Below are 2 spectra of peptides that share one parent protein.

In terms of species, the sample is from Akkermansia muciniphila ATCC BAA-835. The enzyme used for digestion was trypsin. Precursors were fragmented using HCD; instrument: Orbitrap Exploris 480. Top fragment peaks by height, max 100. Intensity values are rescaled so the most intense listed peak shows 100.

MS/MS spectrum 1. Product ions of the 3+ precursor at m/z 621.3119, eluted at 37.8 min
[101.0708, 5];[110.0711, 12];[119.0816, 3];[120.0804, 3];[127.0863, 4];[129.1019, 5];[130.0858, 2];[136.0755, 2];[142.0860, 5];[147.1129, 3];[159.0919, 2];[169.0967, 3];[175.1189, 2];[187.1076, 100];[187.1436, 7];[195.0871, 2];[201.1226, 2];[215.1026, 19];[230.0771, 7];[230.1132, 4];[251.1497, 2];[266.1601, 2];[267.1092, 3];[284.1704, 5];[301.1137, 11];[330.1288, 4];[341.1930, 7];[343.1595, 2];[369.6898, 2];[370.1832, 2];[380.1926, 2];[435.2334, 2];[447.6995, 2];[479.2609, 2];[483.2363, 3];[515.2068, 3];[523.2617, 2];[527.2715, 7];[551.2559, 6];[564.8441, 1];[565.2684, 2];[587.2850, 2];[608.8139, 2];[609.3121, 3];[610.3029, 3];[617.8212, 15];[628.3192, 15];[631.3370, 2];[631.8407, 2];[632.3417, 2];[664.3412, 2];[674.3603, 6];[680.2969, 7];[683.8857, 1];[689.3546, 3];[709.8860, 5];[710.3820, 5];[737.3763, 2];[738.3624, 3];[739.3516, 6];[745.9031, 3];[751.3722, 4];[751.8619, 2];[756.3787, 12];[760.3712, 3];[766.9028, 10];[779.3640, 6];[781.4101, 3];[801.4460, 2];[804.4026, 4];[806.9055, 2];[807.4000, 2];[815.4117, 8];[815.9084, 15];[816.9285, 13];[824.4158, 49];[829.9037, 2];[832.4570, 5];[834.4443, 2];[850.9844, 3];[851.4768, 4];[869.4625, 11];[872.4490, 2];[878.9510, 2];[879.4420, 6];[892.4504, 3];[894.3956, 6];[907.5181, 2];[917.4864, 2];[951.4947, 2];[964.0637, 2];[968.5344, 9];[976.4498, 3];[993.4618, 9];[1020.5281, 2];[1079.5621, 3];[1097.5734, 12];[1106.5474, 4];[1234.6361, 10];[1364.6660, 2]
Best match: DVDNALHEVIQTWGHK (very high)
Interpreted peaks: [(101.0708, "immonium Q"), (110.0711, "immonium H"), (129.1019, "y1-H2O"), (130.0858, "y1-NH3"), (147.1129, "y1"), (159.0919, "immonium W"), (187.1076, "a2"), (195.0871, "internal GH"), (215.1026, "b2"), (230.0771, "internal DN"), (230.1132, "internal QT"), (251.1497, "internal LH"), (266.1601, "y2-H2O"), (267.1092, "internal HE"), (284.1704, "y2"), (301.1137, "internal DNA"), (330.1288, "b3"), (341.1930, "y3"), (369.6898, "y6-H2O^2"), (370.1832, "y6-NH3^2"), (380.1926, "internal LHE"), (435.2334, "y7^2"), (447.6995, "b8^2"), (479.2609, "internal LHEV"), (515.2068, "b5"), (527.2715, "y4"), (608.8139, "y10-H2O^2"), (609.3121, "y10-NH3^2"), (610.3029, "y5-H2O"), (617.8212, "y10^2"), (628.3192, "y5"), (674.3603, "y11^2"), (709.8860, "y12^2"), (710.3820, "y12^2+i"), (738.3624, "y6-H2O"), (739.3516, "y6-NH3"), (756.3787, "y6"), (766.9028, "y13^2"), (815.4117, "y14-H2O^2"), (815.9084, "y14-NH3^2"), (824.4158, "y14^2"), (869.4625, "y7"), (894.3956, "b8"), (968.5344, "y8"), (993.4618, "b9"), (1079.5621, "y9-H2O"), (1097.5734, "y9"), (1106.5474, "b10"), (1234.6361, "y10")]

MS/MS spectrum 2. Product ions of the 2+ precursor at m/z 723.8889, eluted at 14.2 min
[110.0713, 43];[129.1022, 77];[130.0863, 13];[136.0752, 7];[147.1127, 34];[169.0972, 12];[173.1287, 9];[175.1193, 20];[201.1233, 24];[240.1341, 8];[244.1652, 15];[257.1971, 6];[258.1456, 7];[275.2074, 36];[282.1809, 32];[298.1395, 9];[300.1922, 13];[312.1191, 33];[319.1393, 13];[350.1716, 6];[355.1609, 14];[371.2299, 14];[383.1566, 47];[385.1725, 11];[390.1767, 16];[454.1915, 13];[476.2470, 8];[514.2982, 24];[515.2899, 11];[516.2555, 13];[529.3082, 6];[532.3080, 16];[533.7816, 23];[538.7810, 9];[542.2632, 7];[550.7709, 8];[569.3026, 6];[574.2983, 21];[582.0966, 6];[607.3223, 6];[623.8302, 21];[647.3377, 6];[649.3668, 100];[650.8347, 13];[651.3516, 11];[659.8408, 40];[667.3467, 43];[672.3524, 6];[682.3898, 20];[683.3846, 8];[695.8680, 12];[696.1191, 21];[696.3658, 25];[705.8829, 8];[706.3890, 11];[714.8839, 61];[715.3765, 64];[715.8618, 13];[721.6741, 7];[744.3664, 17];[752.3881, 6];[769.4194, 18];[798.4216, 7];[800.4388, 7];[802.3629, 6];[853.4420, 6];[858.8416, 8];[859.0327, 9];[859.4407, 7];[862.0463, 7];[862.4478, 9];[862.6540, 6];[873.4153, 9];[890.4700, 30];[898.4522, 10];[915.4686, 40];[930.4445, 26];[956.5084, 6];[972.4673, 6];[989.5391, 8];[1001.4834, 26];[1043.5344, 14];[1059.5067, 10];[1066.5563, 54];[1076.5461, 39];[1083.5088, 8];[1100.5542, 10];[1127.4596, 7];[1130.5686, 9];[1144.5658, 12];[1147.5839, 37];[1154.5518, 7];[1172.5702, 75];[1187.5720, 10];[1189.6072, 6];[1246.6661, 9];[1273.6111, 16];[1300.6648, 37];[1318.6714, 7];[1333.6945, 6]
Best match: LSVAWSRDQEKK (very high)
Interpreted peaks: [(129.1022, "y1-H2O"), (130.0863, "y1-NH3"), (147.1127, "y1"), (173.1287, "a2"), (201.1233, "b2"), (240.1341, "internal EK-H2O"), (257.1971, "y2-H2O"), (258.1456, "internal EK"), (275.2074, "y2"), (282.1809, "b3-H2O"), (300.1922, "b3"), (371.2299, "b4"), (514.2982, "y4-H2O"), (532.3080, "y4"), (538.7810, "y8^2"), (574.2983, "y9^2"), (623.8302, "y10^2"), (647.3377, "y5"), (650.8347, "b11^2"), (667.3467, "y11^2"), (714.8839, "p-H2O^2"), (715.3765, "p-NH3^2"), (800.4388, "b7"), (890.4700, "y7"), (898.4522, "b8-NH3"), (915.4686, "b8"), (1043.5344, "b9"), (1076.5461, "y8"), (1130.5686, "y9-NH3"), (1147.5839, "y9"), (1154.5518, "b10-H2O"), (1172.5702, "b10"), (1246.6661, "y10"), (1300.6648, "b11"), (1333.6945, "y11")]

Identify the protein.
assimilatory sulfite reductase (NADPH) (Amuc_0631, B2UPJ1).

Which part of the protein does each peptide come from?
LSVAWSRDQEKK (291-302), DVDNALHEVIQTWGHK (338-353).

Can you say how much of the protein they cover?
28 of the 376 residues, or 7%.